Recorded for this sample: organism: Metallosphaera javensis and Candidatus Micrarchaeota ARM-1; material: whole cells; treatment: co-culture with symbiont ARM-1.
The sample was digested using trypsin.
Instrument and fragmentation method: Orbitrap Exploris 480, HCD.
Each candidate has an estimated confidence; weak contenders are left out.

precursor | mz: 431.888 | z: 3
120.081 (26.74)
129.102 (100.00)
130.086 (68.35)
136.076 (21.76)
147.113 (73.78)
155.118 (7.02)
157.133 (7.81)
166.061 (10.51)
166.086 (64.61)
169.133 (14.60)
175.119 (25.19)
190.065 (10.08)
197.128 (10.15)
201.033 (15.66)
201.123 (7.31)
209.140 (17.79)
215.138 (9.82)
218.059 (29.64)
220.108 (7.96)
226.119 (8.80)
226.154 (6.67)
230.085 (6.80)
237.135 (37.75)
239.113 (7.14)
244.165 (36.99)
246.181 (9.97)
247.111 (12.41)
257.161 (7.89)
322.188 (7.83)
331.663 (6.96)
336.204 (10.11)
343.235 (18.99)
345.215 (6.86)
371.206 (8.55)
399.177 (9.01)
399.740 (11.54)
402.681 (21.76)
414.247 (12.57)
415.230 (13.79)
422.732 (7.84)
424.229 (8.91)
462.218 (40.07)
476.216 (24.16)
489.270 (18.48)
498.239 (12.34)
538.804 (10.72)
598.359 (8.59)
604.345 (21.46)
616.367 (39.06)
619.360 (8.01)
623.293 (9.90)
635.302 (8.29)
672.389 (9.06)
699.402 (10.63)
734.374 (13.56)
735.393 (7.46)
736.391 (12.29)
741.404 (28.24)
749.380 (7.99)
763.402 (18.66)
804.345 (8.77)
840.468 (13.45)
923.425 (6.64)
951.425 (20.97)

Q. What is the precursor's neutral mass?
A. Neutral mass = 3 × (m/z − 1.00728) = 1292.642 Da.

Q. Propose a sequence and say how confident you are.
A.
#1 GC[Carbamidomethyl]VHVHGGFPVK, probability 99%

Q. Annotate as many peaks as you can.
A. imm F at 120.081 | y1-H2O+ at 129.102 | y1-NH3+ at 130.086 | y1+ at 147.113 | a2+ at 190.065 | b2+ at 218.059 | y2+ at 246.181 | internal-VHV at 336.204 | y3+ at 343.235 | y7++ at 371.206 | internal-HGGF at 399.177 | b8++ at 402.681 | b9++ at 476.216 | y9++ at 489.270 | y10++ at 538.804 | y6+ at 604.345 | y7+ at 741.404 | y8+ at 840.468 | a9+ at 923.425 | b9+ at 951.425

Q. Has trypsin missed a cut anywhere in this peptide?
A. The peptide contains none.